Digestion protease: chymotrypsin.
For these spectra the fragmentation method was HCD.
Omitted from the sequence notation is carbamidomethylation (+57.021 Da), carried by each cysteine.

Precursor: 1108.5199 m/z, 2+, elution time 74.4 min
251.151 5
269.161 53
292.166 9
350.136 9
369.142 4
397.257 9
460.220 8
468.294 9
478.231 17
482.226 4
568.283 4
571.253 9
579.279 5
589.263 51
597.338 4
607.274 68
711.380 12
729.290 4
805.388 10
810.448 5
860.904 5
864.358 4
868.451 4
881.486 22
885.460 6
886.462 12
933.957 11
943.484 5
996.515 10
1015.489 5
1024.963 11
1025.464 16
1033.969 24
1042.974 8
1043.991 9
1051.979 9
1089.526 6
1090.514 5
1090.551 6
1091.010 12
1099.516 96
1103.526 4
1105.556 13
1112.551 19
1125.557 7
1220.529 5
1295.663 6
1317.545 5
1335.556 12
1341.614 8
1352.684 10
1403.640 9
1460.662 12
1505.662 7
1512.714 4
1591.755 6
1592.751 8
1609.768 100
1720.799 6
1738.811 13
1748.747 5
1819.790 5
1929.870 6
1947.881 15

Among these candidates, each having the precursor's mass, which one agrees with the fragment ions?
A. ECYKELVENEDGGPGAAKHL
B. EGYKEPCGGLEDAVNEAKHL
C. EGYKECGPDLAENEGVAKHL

Answer: B, EGYKEPCGGLEDAVNEAKHL. A count of matched b and y ions gives 8 for A, 29 for B and 19 for C.

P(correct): 0.99
Annotated peaks: y2 (269.16), y3 (397.26), y4 (468.29), y5 (597.34), y6 (711.38), y7 (810.45), y8 (881.49), y9 (996.52), y10 (1125.56), y12 (1295.66), y13 (1352.68), y14 (1512.71), y15 (1609.77), y15++ (805.39), y16 (1738.81), y17++ (933.96), y18++ (1015.49), y19++ (1043.99), b3 (350.14), b4 (478.23), b5 (607.27), b7 (864.36), b11 (1220.53), b12 (1335.56), b14 (1505.66), b16 (1748.75), b17 (1819.79), b18 (1947.88), b19++ (1042.97), y2-H2O (251.15), y15-H2O (1591.76), y15-NH3 (1592.75), y16-H2O (1720.80), y16-H2O++ (860.90), b4-H2O (460.22), b5-H2O (589.26), b12-H2O (1317.55), b18-H2O (1929.87), b19-H2O++ (1033.97), a5 (579.28), p-H2O++ (1099.52), int(YK) (292.17)